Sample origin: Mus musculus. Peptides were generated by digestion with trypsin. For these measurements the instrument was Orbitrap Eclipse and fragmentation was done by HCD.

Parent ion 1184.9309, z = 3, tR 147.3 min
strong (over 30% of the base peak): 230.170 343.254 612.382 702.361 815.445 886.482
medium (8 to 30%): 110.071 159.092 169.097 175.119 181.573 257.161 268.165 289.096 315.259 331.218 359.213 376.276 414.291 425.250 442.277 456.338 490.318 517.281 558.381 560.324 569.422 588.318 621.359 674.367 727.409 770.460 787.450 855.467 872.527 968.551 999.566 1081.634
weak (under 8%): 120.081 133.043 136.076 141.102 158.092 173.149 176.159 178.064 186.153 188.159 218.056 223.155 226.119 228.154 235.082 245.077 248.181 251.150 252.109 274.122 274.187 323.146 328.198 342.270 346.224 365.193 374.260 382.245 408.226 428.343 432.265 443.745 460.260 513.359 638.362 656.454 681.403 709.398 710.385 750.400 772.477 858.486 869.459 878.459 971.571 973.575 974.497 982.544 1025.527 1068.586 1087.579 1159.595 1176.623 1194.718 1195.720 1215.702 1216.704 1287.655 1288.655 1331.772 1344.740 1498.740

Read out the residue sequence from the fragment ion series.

The precursor appears at m/z 1184.9309 with charge 3+; its neutral mass is 3551.771 Da.

The y series is read from the C-terminus and starts from water plus a proton (19.018):
y1 175.119: +156.101 = R
y2 274.187: +99.068 = V
y4 442.277: +168.090 = a mass that would fit A + P
y6 612.382: +170.105 = a mass that would fit A + V, or G + L/I
y7 727.409: +115.027 = a mass that would fit D
y8 855.467: +128.058 = Q
y9 968.551: +113.084 = L/I
y10 1081.634: +113.083 = L/I
y11 1194.718: +113.084 = L/I
y12 1331.772: +137.054 = H
Spacing between the final y ion and MH+: 2221.01 = a gap, not read here

Take a proton (1.007) as the start and read the b series from the N-terminus:
b1 359.213: +358.206 = E with the terminal +229.16
b2 460.260: +101.047 = T
b3 517.281: +57.021 = G
b4 588.318: +71.037 = A
b5 702.361: +114.043 = N
b6 815.445: +113.084 = L/I
b7 886.482: +71.037 = A
b8 999.566: +113.084 = L/I
b9 1159.595: +160.029 = C(+57.02)
b10 1287.655: +128.060 = Q

b 1287.655 plus y 1331.772 differs from the neutral mass plus two protons by 934.36 = a gap, not read here

These steps get as far as [TMT6plex]-ETGANLALC[Carbamidomethyl]Q<gap 934.36>HLLLQ<gap 115.027><gap 170.105><gap 168.090>VR, leaving the gaps open. L = Leu or Ile.

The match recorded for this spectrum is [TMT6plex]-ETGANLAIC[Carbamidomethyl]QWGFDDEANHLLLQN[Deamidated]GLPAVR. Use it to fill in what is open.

The gap of 934.36 is WGFDDEAN, calculated 934.346.
The gap of 115.027 is N[Deamidated], calculated 115.027.
The gap of 170.105 is GL, calculated 170.106.
The gap of 168.090 is PA, calculated 168.090.
Calculated mass 3551.767 Da; observed 3551.771 Da.

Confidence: very high, 99%
Fragment assignments: 110.071 [H immonium] | 120.081 [F immonium] | 133.043 [C(cam) immonium] | 141.102 [int. PA-CO] | 158.092 [y(1)-NH3] | 159.092 [W immonium] | 169.097 [int. PA] | 175.119 [y(1)] | 223.155 [int. HL-CO] | 230.170 [tag ion] | 245.077 [int. DE] | 251.150 [int. HL] | 252.109 [int. NH] | 257.161 [y(2)-NH3] | 268.165 [int. GLP] | 274.122 [int. IC[Carbamidomethyl]] | 274.187 [y(2)] | 289.096 [int. C[Carbamidomethyl]Q] | 323.146 [int. ANH] | 328.198 [y(3)-NH3] | 331.218 [a(1)] | 359.213 [b(1)] | 365.193 [int. NHL] | 425.250 [y(4)-NH3] | 432.265 [a(2)] | 442.277 [y(4)] | 460.260 [b(2)] | 517.281 [b(3)] | 560.324 [a(4)] | 588.318 [b(4)] | 612.382 [y(6)] | 674.367 [a(5)] | 702.361 [b(5)] | 710.385 [y(7)-NH3] | 727.409 [y(7)] | 787.450 [a(6)] | 815.445 [b(6)] | 855.467 [y(8)] | 858.486 [a(7)] | 869.459 [b(7)-NH3] | 886.482 [b(7)] | 968.551 [y(9)] | 971.571 [a(8)] | 982.544 [b(8)-NH3] | 999.566 [b(8)] | 1081.634 [y(10)] | 1159.595 [b(9)] | 1194.718 [y(11)] | 1195.720 [y(11) iso1] | 1287.655 [b(10)] | 1288.655 [b(10) iso1] | 1331.772 [y(12)]